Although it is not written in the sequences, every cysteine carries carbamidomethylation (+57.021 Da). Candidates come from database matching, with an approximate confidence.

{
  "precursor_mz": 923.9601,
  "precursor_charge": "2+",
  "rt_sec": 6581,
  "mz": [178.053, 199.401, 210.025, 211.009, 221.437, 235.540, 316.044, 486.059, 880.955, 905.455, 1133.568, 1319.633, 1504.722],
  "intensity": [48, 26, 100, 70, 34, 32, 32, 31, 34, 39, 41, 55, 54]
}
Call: TLQNAGELDMARDVWK, high
Mods: none; Precursor error: +0.7 ppm; Matched intensity: 32%; Bond coverage: 4 of 15; Precursor neutral mass: 1845.906 Da; Order not fixed by the main ion series: T1-Q3, N4-A5, G6-E7, L8-D9, M10-K16
Assignments: y7 905.455, y9 1133.568, y11 1319.633, y13 1504.722

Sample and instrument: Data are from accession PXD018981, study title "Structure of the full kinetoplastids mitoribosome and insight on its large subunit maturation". Species listed for the study: Leishmania tarentolae and Trypanosoma cruzi cruzi. The proteins underwent trypsin digestion. The mass spectrometer used for acquisition was Q Exactive.